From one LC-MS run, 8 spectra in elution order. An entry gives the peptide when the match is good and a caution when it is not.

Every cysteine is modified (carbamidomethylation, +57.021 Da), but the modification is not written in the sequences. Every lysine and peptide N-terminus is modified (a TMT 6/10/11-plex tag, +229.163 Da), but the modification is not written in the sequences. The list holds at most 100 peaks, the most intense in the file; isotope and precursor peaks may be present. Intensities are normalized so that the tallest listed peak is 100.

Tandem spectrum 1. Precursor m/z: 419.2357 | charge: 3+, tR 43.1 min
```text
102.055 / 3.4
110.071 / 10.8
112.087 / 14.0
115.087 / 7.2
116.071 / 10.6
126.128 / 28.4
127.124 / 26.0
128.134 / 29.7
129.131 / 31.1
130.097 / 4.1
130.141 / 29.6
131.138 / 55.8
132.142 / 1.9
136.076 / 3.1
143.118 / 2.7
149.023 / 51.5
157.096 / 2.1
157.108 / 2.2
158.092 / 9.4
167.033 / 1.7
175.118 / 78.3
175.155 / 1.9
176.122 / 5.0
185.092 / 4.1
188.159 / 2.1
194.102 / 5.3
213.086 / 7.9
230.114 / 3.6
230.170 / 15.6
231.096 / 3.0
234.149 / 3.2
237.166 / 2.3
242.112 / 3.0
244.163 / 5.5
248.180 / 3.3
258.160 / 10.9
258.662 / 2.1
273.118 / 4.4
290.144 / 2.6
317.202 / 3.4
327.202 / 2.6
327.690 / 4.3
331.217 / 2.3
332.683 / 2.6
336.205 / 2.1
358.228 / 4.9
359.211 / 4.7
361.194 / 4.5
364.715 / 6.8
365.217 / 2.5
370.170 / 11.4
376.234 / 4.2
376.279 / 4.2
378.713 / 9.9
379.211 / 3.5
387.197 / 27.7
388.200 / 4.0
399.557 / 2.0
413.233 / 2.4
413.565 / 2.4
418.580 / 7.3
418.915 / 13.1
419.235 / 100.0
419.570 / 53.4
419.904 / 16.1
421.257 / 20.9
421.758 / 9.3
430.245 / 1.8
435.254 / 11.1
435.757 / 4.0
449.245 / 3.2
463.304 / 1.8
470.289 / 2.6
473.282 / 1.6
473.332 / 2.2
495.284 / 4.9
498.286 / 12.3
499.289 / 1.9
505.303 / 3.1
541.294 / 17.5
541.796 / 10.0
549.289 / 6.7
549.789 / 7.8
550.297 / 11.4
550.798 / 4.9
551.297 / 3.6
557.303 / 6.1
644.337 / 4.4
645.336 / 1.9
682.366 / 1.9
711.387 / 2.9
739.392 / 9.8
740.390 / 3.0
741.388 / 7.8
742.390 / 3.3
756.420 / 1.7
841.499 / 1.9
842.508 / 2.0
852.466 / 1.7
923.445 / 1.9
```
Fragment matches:
- y1 +R, 175.118
- y2 +D, 290.144
- y3 +P, 387.197
- y3(2+), 194.102
- y5 +GI, 557.303
- y6 +S, 644.337
- y7 +P, 741.388
- y8(2+) +R, 449.245
- b1 +E, 359.211
- b2(2+) +R, 258.160
- b5 +PSG, 756.420
- b5(2+), 378.713
- b6(2+) +I, 435.254
- b8(2+) +PD, 541.294
- y1-H2O, 157.108
- y1-NH3, 158.092
- y2-NH3, 273.118
- y3-NH3, 370.170
- b2-NH3, 498.286
- b4-NH3, 682.366
- b5-NH3, 739.392
- b6-NH3, 852.466
- a1, 331.217
- parent-H2O(3+), 413.233
- parent(3+), 419.235
- internal PS-CO, 157.096
- internal PS, 185.092
- internal PD, 213.086
- internal PSG, 242.112
- imm. E, 102.055
- imm. R-NH3, 112.087
- tag ion, 230.170
- reporter ion, 126.128
- reporter ion, 127.124
- reporter ion, 128.134
- reporter ion, 129.131
- reporter ion, 130.141
- reporter ion, 131.138
- reporter ion iso1, 132.142
- y1 iso1, 176.122
- b2(2+) iso1, 258.662
- b5(2+) iso1, 379.211
- y3 iso1, 388.200
- parent-H2O(3+) iso1, 413.565
- parent(3+) iso1, 419.570
- parent(3+) iso2, 419.904
- b6(2+) iso1, 435.757
- b2-NH3 iso1, 499.289
- b8(2+) iso1, 541.796
- y6 iso1, 645.336
- b5-NH3 iso1, 740.390
- y7 iso1, 742.390
Top hit: ERPSGIPDR
Reliability: confident, 99%
Other possibilities: none in contention
Theoretical neutral mass: 1254.6883 Da
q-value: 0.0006

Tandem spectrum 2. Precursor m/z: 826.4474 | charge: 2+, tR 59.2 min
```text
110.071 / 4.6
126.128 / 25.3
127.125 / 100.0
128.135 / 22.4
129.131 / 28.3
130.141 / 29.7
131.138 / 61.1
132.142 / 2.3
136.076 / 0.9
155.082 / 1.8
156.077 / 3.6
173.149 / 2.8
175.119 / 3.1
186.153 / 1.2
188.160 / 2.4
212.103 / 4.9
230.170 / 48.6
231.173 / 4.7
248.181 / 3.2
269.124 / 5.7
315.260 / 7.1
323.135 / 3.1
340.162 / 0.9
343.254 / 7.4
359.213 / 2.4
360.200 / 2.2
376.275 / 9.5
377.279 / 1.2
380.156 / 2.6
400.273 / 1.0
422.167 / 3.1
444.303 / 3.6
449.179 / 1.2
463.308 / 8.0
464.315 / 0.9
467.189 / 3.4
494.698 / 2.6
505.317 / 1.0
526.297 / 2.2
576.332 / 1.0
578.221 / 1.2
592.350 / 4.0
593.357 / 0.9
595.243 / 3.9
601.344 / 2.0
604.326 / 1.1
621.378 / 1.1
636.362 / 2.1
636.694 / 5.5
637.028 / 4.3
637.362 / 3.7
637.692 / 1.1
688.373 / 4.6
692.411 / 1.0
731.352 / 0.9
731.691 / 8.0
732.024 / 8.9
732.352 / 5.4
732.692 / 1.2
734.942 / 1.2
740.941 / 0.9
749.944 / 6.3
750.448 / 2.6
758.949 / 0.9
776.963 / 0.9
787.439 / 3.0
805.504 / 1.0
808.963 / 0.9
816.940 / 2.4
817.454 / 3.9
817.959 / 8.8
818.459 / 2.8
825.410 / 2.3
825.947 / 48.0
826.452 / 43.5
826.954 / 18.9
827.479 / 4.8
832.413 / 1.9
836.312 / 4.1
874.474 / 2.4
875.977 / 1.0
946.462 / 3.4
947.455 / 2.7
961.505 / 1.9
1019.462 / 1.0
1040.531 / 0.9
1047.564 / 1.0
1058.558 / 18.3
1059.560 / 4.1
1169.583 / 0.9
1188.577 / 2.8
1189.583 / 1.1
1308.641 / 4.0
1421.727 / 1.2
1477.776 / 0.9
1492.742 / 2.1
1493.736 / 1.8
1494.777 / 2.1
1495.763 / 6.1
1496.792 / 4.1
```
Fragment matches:
- y1 +K, 376.275
- y2 +S, 463.308
- y3 +E, 592.350
- y8, 1047.564
- y10 +TC, 1308.641
- b1 +I, 343.254
- b2 +T, 444.303
- b3 +C, 604.326
- b6 +GGN, 832.413
- b7 +N, 946.462
- b9 +IE, 1188.577
- a1, 315.260
- a3, 576.332
- parent-H2O(2+), 816.940
- parent(2+), 825.947
- tag ion, 230.170
- reporter ion, 126.128
- reporter ion, 127.125
- reporter ion, 128.135
- reporter ion, 129.131
- reporter ion, 130.141
- reporter ion, 131.138
- reporter ion iso1, 132.142
- tag ion iso1, 231.173
- y1 iso1, 377.279
- y2 iso1, 464.315
- y3 iso1, 593.357
- parent(2+) iso1, 826.452
- parent(2+) iso2, 826.954
- b9 iso1, 1189.583
Top hit: ITCGGNNIESK at M+1
Reliability: confident, 99%
Other possibilities: none in contention
Theoretical neutral mass: 1649.8813 Da
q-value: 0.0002
Protein's organism: Felis catus

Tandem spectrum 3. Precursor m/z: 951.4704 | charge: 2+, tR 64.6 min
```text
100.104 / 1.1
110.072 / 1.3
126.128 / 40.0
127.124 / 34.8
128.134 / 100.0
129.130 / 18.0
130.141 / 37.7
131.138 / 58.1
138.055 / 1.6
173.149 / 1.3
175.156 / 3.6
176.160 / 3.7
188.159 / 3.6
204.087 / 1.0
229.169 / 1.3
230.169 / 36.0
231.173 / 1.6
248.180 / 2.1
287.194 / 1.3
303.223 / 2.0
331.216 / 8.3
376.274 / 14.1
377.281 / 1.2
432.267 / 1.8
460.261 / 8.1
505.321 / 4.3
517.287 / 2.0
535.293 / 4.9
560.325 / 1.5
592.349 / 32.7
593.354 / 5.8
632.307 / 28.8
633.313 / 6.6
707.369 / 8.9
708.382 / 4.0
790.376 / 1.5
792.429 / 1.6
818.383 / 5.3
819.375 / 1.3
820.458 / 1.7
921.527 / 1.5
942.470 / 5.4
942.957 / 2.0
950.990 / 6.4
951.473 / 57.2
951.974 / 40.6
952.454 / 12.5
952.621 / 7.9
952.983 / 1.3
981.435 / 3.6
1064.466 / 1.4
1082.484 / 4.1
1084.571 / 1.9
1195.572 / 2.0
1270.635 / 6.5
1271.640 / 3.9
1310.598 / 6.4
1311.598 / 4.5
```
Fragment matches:
- y1 +K, 376.274
- y2 +E, 505.321
- y3 +S, 592.349
- y4 +N[Deamidated], 707.369
- y5 +L, 820.458
- y7 +YT, 1084.571
- y9 +GE, 1270.635
- b1 +T, 331.216
- b2 +E, 460.261
- b3 +G, 517.287
- b4 +D, 632.307
- b6 +GE, 818.383
- b7 +Y, 981.435
- b8 +T, 1082.484
- b9 +L, 1195.572
- b10 +N[Deamidated], 1310.598
- b8-H2O, 1064.466
- a1, 303.223
- a2, 432.267
- a6, 790.376
- parent-H2O(2+), 942.470
- parent-NH3(2+), 942.957
- parent(2+), 951.473
- tag ion, 230.169
- reporter ion, 126.128
- reporter ion, 127.124
- reporter ion, 128.134
- reporter ion, 129.130
- reporter ion, 130.141
- reporter ion, 131.138
- tag ion iso1, 231.173
- y1 iso1, 377.281
- y3 iso1, 593.354
- b4 iso1, 633.313
- parent(2+) iso1, 951.974
- y9 iso1, 1271.640
- b10 iso1, 1311.598
Top hit: TEGDGEYTLN[Deamidated]SEK
Reliability: confident, 99%
Other possibilities: none in contention
Theoretical neutral mass: 1900.9308 Da
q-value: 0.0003

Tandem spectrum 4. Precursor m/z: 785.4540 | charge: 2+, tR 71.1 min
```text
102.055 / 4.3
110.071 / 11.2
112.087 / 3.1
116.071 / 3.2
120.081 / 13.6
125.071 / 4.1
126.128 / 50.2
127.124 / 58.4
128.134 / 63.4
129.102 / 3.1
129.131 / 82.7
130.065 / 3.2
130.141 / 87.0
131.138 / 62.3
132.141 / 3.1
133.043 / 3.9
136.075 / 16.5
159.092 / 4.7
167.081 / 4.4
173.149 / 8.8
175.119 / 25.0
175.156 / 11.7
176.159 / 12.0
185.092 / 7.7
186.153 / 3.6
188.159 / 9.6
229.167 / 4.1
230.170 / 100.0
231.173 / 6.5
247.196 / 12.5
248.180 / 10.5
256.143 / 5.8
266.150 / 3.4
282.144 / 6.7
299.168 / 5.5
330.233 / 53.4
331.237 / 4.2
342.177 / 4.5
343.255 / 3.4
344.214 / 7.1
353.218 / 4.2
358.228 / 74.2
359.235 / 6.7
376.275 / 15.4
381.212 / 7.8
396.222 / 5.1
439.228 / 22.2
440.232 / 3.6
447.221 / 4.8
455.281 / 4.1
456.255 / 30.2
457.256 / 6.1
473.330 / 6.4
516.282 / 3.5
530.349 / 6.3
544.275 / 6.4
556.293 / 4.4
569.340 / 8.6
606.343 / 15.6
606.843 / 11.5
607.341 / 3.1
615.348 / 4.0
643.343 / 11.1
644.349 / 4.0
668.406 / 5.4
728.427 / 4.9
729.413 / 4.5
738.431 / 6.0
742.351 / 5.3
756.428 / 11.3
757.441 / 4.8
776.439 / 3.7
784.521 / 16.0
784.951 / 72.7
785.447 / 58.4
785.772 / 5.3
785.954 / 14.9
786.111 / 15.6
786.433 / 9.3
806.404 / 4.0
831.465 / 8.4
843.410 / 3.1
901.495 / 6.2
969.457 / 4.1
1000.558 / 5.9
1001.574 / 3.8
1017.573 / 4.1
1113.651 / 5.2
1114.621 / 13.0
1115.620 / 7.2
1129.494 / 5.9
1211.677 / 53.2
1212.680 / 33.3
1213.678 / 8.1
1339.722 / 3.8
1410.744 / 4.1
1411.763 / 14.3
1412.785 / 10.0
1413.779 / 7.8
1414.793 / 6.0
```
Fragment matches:
- y1 +R, 175.119
- y9, 1017.573
- y10 +P, 1114.621
- y11 +P, 1211.677
- y11(2+), 606.343
- b1 +Q, 358.228
- b2 +P, 455.281
- a1, 330.233
- parent-NH3(2+), 776.439
- parent(2+), 784.951
- internal PPS, 282.144
- imm. E, 102.055
- imm. R-NH3, 112.087
- tag ion, 230.170
- reporter ion, 126.128
- reporter ion, 127.124
- reporter ion, 128.134
- reporter ion, 129.131
- reporter ion, 130.141
- reporter ion, 131.138
- reporter ion iso1, 132.141
- tag ion iso1, 231.173
- a1 iso1, 331.237
- b1 iso1, 359.235
- y11(2+) iso1, 606.843
- y11(2+) iso2, 607.341
- parent(2+) iso1, 785.447
- parent(2+) iso2, 785.954
- y10 iso1, 1115.620
- y11 iso1, 1212.680
- y11 iso2, 1213.678
Top hit: QPPSGEMVLIIR at M+1
Reliability: possible, 60%
Other possibilities: none in contention

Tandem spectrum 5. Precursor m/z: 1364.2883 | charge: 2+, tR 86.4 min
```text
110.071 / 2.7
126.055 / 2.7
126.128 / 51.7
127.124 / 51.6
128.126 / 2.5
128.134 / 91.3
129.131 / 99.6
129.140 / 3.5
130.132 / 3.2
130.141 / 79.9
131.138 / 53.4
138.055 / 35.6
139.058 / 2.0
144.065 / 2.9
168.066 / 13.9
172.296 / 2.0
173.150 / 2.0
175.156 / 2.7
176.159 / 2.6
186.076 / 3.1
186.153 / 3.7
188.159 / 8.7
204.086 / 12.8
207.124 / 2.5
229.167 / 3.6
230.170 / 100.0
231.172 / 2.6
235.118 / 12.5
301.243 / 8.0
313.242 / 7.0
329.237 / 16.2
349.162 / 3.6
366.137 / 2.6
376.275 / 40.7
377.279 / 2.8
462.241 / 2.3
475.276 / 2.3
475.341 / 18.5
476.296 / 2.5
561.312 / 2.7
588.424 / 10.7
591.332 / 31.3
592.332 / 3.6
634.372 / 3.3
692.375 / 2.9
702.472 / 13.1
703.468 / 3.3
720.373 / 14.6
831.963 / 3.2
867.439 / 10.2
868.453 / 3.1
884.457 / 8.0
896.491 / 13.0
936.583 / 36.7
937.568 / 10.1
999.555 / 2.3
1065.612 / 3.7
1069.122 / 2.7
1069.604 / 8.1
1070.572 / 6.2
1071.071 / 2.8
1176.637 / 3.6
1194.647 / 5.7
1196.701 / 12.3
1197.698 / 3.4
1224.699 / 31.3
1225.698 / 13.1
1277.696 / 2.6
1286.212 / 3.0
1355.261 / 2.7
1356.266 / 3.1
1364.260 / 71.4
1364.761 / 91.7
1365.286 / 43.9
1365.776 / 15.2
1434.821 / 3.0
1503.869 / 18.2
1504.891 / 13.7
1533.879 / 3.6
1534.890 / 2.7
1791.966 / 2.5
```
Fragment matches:
- y1 +K, 376.275
- y2 +V, 475.341
- y3 +L, 588.424
- y4 +N, 702.472
- y6 +PH, 936.583
- y7 +E, 1065.612
- y8 +E, 1194.647
- y11 +PLV, 1503.869
- y14(2+) +EFK, 1069.122
- b1 +V, 329.237
- b2 +F, 476.296
- b3 +D, 591.332
- b4 +E, 720.373
- b5 +F, 867.439
- b6 +K, 1224.699
- b8 +PL, 1434.821
- b9 +V, 1533.879
- b10(2+) +E, 831.963
- b11 +E, 1791.966
- b11(2+), 896.491
- b14(2+) +PHN, 1070.572
- b16(2+) +LV, 1176.637
- a1, 301.243
- a4, 692.375
- a6, 1196.701
- parent-H2O(2+), 1355.261
- internal PH-CO, 207.124
- internal PH, 235.118
- internal PHN, 349.162
- internal PHNL, 462.241
- internal PHNLV, 561.312
- internal EFK, 634.372
- imm. H, 110.071
- tag ion, 230.170
- reporter ion, 126.128
- reporter ion, 127.124
- reporter ion, 128.126
- reporter ion, 128.134
- reporter ion, 129.131
- reporter ion, 129.140
- reporter ion, 130.132
- reporter ion, 130.141
- reporter ion, 131.138
- tag ion iso1, 231.172
- y1 iso1, 377.279
- b3 iso1, 592.332
- b14(2+) iso1, 1071.071
- a6 iso1, 1197.698
- b6 iso1, 1225.698
- b9 iso1, 1534.890
Top hit: VFDEFKPLVEEPHNLVK
Reliability: confident, 99%
Other possibilities: none in contention
Theoretical neutral mass: 2726.5616 Da
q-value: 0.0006
Protein's organism: Felis catus

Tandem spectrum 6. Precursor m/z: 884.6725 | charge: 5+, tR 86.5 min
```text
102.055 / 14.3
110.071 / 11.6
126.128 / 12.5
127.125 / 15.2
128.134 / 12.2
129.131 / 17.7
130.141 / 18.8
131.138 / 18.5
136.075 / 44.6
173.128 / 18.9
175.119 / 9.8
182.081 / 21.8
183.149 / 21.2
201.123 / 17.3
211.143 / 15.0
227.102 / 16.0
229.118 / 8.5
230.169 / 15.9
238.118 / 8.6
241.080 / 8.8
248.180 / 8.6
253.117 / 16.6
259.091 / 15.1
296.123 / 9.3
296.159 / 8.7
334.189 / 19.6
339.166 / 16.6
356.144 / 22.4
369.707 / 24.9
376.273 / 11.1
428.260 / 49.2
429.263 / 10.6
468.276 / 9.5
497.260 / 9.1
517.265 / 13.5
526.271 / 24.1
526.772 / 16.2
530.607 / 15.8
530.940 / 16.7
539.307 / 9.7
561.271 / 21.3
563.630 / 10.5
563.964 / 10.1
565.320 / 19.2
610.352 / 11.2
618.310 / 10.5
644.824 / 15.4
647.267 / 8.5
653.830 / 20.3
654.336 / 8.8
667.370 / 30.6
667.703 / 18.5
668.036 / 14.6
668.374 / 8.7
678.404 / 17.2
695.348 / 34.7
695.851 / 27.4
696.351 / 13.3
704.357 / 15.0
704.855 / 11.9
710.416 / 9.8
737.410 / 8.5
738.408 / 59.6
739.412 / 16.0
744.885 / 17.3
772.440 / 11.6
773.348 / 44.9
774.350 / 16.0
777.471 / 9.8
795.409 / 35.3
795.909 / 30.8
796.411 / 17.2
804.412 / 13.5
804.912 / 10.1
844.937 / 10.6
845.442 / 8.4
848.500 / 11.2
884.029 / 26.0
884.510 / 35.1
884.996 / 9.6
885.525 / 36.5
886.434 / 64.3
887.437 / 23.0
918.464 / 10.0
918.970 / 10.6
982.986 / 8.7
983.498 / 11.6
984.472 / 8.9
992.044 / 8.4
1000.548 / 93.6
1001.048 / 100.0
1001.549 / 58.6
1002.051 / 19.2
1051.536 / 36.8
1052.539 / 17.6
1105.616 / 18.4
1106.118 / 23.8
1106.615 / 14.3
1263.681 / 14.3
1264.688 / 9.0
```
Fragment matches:
- y1 +R, 175.119
- y5(2+), 296.159
- b3 +TYA, 565.320
- b4 +L, 678.404
- imm. E, 102.055
- imm. Y, 136.075
- tag ion, 230.169
- reporter ion, 126.128
- reporter ion, 127.125
- reporter ion, 128.134
- reporter ion, 129.131
- reporter ion, 130.141
- reporter ion, 131.138
Top hit: TYALNAAGVSKASEASRPMMAQNPVDAPGRPEVTDVTR at M+3
Reliability: unlikely, 35%
Other possibilities: TYALN[Deamidated]AAGVSKASEASRPMMAQNPVDAPGRPEVTDVTR at M+2 (unlikely, 20%)
Either deamidation, or the instrument picked a heavier isotope.

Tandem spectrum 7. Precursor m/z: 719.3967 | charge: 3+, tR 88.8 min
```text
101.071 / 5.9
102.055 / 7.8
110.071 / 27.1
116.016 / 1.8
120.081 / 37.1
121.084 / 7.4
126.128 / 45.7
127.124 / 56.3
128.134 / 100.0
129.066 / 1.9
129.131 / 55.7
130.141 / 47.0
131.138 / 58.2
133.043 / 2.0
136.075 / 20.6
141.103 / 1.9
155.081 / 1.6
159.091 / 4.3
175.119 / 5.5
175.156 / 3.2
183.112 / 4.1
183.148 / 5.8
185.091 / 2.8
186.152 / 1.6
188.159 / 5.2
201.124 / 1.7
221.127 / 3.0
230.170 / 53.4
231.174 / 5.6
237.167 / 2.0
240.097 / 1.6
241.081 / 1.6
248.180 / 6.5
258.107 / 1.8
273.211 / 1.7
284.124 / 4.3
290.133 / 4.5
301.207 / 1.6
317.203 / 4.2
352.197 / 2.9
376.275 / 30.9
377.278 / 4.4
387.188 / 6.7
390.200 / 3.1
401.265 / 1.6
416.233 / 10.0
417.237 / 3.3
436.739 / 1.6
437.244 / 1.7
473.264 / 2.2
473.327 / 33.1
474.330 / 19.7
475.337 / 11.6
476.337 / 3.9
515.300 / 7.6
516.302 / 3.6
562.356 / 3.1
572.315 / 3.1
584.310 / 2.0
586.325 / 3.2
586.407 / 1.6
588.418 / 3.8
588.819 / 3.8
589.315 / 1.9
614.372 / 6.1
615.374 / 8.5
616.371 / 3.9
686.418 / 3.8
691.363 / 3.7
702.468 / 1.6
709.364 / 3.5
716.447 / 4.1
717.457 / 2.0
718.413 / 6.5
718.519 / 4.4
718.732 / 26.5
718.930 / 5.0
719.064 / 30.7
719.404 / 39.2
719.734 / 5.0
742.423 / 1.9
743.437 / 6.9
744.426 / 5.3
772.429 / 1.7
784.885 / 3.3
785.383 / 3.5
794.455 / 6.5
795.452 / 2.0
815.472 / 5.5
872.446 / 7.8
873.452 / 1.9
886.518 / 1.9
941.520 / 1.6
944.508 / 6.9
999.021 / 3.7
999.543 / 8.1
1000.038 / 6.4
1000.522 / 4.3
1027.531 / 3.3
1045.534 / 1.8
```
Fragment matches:
- y1 +R, 175.119
- y6, 584.310
- y8 +PL, 794.455
- y9 +F, 941.520
- b4, 686.418
- b5 +E, 815.472
- b6 +E, 944.508
- y3-NH3, 352.197
- imm. Q, 101.071
- imm. E, 102.055
- imm. F, 120.081
- tag ion, 230.170
- reporter ion, 126.128
- reporter ion, 127.124
- reporter ion, 128.134
- reporter ion, 129.131
- reporter ion, 130.141
- reporter ion, 131.138
- imm. F iso1, 121.084
- tag ion iso1, 231.174
- y8 iso1, 795.452
Top hit: LLETEEQAAFPLGGTPPR at M+1
Reliability: possible, 60%
Other possibilities: none in contention

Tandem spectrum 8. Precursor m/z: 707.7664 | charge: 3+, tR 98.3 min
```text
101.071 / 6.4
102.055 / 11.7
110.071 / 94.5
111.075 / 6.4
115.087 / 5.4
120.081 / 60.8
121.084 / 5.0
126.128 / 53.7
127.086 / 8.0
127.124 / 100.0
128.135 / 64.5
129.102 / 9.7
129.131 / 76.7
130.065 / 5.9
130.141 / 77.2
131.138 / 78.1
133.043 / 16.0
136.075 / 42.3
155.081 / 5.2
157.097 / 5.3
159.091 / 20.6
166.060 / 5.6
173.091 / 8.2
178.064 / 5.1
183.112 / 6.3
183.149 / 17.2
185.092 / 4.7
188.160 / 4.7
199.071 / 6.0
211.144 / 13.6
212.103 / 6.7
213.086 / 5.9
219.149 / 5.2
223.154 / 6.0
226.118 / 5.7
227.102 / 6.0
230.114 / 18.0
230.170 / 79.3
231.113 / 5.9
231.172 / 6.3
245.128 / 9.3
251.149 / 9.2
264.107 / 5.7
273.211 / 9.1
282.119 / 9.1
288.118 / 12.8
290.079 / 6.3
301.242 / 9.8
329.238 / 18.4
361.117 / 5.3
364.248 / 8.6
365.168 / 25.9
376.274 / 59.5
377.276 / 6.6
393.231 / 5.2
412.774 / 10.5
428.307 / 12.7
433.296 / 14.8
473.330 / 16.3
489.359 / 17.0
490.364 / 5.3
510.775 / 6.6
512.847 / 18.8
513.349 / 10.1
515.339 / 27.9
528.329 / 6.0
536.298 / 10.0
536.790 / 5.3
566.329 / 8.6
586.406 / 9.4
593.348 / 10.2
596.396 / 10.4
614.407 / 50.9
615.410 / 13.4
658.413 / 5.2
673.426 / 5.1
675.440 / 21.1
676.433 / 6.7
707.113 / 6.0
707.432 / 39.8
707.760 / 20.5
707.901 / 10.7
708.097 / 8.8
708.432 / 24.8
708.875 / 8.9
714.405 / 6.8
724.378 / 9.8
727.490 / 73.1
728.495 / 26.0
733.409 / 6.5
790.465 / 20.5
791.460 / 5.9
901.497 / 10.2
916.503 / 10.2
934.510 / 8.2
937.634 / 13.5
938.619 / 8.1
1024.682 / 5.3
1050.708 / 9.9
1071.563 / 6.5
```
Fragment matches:
- y1 +K, 376.274
- y2 +L, 489.359
- y3 +W, 675.440
- y4 +D, 790.465
- y6(2+) +H[Oxidation]Q, 536.298
- b1 +V, 329.238
- b2 +V, 428.307
- b3 +S, 515.339
- b4 +V, 614.407
- b5 +L, 727.490
- b7 +PI, 937.634
- b8 +L, 1050.708
- y3-NH3, 658.413
- y5-NH3, 901.497
- b4-H2O, 596.396
- a1, 301.242
- parent(3+), 707.760
- internal LP-CO, 183.149
- internal LP, 211.144
- internal H[Oxidation]Q, 282.119
- imm. Q, 101.071
- imm. H, 110.071
- imm. W, 159.091
- tag ion, 230.170
- reporter ion, 126.128
- reporter ion, 127.124
- reporter ion, 128.135
- reporter ion, 129.131
- reporter ion, 130.141
- reporter ion, 131.138
- imm. H iso1, 111.075
- tag ion iso1, 231.172
- y1 iso1, 377.276
- y2 iso1, 490.364
- b4 iso1, 615.410
- parent(3+) iso1, 708.097
- b5 iso1, 728.495
Top hit: VVSVLPILH[Oxidation]QDWLK
Reliability: likely, 75%
Other possibilities: none in contention

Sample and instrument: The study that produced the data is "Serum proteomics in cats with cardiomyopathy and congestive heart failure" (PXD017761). Species of origin: Felis catus. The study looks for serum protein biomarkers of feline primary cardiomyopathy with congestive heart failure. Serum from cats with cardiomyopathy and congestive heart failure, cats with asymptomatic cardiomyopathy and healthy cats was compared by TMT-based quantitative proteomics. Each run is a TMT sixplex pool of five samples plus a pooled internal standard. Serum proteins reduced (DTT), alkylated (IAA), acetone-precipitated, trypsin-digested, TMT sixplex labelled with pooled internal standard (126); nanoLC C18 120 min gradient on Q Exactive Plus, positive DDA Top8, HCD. Experimental condition: material: serum. Digestion protease: trypsin.